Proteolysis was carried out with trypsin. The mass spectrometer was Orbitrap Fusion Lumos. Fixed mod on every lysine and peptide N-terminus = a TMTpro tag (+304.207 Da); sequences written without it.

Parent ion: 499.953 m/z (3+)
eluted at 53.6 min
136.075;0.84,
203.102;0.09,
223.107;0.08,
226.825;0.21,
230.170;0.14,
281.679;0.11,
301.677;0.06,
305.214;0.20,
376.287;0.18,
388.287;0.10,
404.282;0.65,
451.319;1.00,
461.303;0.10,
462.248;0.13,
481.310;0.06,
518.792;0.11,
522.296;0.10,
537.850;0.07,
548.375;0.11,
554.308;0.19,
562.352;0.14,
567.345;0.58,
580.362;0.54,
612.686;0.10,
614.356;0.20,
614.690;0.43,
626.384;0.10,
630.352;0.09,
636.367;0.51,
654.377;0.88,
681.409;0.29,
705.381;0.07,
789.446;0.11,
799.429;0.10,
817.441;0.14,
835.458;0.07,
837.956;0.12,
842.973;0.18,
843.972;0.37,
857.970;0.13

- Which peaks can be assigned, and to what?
  451.32 y1 +K, 580.36 y2 +E, 681.41 y3 +T, 404.28 b1 +V, 567.35 b2 +Y, 654.38 b3 +S, 817.44 b4 +Y, 562.35 y2-H2O, 281.68 y2-H2O 2+, 636.37 b3-H2O, 799.43 b4-H2O, 376.29 a1, 626.38 a3, 789.45 a4, 136.08 Y immonium, 305.21 whole tag

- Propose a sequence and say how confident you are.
  VYSYTEK [confident, 99%]

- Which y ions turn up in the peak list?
  y1, y2 and y3.